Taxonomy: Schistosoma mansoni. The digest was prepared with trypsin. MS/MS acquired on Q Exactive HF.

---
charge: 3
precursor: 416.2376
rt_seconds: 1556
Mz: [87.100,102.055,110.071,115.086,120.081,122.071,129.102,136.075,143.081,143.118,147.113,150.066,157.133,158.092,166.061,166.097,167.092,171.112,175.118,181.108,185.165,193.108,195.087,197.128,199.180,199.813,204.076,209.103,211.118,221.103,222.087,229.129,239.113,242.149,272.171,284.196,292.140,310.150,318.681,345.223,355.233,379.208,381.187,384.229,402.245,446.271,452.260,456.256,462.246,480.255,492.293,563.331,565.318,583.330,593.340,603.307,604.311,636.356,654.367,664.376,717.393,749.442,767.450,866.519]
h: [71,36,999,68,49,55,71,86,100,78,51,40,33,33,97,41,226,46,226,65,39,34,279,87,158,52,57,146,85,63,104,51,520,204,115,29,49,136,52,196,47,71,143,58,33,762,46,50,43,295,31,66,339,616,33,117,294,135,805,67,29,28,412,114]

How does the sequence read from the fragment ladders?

The 3+ precursor ion, m/z 416.2376, has neutral mass 1245.691 Da.

Reading from the C-terminal end, the y series starts at water plus a proton (19.018):
y1 175.118: +156.100 = R
y3 345.223: +170.105 = maybe A + V, or G + L/I; order not shown
y4 446.271: +101.048 = T
y5 583.330: +137.059 = H
y6 654.367: +71.037 = A
y7 767.450: +113.083 = L/I
y8 866.519: +99.069 = V
Step from the last y ion to MH+: 380.18 = a gap (residues unknown)

b ladder, read from the N-terminal end, beginning with a proton (1.007):
b2 239.113: +238.106 = maybe H + T; order not shown
b3 310.150: +71.037 = A
b4 381.187: +71.037 = A
b5 480.255: +99.068 = V
b6 593.340: +113.085 = L/I
b7 664.376: +71.036 = A

So far the sequence reads <gap 238.106>AAVLAHT<gap 170.105>R, with masses in place of the unread parts. Mass does not tell L from I, so L stands for either.

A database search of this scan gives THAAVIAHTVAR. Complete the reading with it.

The gap of 238.106 is TH, calculated 238.107.
The gap of 170.105 is VA, calculated 170.106.
Peptide mass: 1245.694 Da (calculated).

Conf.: confident
Peak labels:
110.071 imm(H)
115.086 int AA-CO
143.081 int AA
143.118 int AV-CO
158.092 y1-NH3+
171.112 int AV
175.118 y1+
181.108 int HA-CO
209.103 int HA
211.118 a2+
221.103 b2-H2O+
229.129 y2-NH3+
239.113 b2+
242.149 int AAV
284.196 int AVI
292.140 b3-H2O+
310.150 b3+
318.681 y6-H2O++
345.223 y3+
355.233 int AAVI
379.208 int HAAV
381.187 b4+
384.229 y7++
446.271 y4+
452.260 a5+
462.246 b5-H2O+
480.255 b5+
565.318 y5-H2O+
583.330 y5+
593.340 b6+
636.356 y6-H2O+
654.367 y6+
664.376 b7+
749.442 y7-H2O+
767.450 y7+
866.519 y8+